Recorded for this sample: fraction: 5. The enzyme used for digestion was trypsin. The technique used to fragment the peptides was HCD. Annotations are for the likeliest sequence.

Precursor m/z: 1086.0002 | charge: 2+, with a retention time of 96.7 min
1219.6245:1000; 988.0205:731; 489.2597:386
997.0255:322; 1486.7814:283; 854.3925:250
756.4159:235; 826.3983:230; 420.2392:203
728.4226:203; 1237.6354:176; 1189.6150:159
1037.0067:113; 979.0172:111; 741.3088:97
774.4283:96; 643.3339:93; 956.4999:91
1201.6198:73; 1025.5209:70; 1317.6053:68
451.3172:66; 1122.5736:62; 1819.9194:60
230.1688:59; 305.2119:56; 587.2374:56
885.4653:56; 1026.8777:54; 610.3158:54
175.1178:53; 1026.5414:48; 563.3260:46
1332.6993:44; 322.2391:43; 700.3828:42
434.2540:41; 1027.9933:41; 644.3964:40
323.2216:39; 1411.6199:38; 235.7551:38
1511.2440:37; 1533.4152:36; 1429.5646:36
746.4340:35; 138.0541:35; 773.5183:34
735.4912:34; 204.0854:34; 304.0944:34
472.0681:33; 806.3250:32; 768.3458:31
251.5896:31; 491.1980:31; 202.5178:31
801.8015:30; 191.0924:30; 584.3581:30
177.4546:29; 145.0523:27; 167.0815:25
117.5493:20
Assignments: 175.1178 (y1); 305.2119 (intact tag); 420.2392 (b1); 489.2597 (b2-98); 563.3260 (y4); 587.2374 (b2); 610.3158 (y11-98^2+); 643.3339 (b4-98); 700.3828 (y5); 741.3088 (b4); 756.4159 (b5-98); 826.3983 (a5); 854.3925 (b5); 885.4653 (y7); 956.4999 (y8); 1025.5209 (y9-98); 1037.0067 (p-98^2+); 1122.5736 (y10-98); 1219.6245 (y11-98); 1317.6053 (y11); 1332.6993 (y12-98); 1486.7814 (y14-98)
Sequence: [TMTpro]-DS[Phospho]PGIPPS[Phospho]ANAHQLFR
Probability correct: 0.99
Not ruled out: none found
Modified residues: a TMTpro tag on the N-terminus, phosphorylation on S2 and phosphorylation on S8
Molecular formula: C83[13C]7H142N24[15N]2O32P2
Calculated mass: 2169.9934 Da
Error: -3.5 ppm
Intensity explained: 53%
Bonds covered: 9 of 15
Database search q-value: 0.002
Observed mass: 2169.986 Da
Order not shown by the fragments: P3-G4, P6-S8, N10-A11, Q13-F15